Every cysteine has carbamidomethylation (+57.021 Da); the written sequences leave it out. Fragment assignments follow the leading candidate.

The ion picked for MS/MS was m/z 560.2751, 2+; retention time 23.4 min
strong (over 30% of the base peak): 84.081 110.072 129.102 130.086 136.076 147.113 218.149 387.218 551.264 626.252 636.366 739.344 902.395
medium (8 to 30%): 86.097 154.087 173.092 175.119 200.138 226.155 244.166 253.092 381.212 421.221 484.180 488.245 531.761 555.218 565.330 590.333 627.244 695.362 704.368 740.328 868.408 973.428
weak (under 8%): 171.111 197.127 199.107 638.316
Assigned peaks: 147.113 y1, 218.149 y2, 381.212 y3, 565.330 y5, 636.366 y6, 387.218 y7++, 488.245 y9++, 531.761 y10++, 484.180 b5, 555.218 b6, 626.252 b7, 739.344 b8, 902.395 b9, 973.428 b10, 129.102 y1-H2O, 130.086 y1-NH3, 200.138 y2-H2O, 551.264 precursor-H2O++, 253.092 int(DH), 84.081 immonium K-NH3, 86.097 immonium L/I, 110.072 immonium H, 136.076 immonium Y
Ranked matches:
#1 GSSDHAALYAK | 99%
Mods: none | Monoisotopic mass: 1118.5356 Da | Intensity explained: 82% | Cleavages seen: 9 of 10 | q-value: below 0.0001 | From protein: Glucosamine-6-phosphate deaminase (RAM_44060, A0A9R0UDT2) | Organism: Amycolatopsis mediterranei | Observed mass: 1118.536 Da | Order not shown by the fragments: S3-D4

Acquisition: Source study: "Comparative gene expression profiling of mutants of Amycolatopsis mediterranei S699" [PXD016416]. In terms of species, the sample is from Amycolatopsis mediterranei S699. Sample conditions: material: cells. The peptides result from digestion with trypsin. Data were collected on Q Exactive.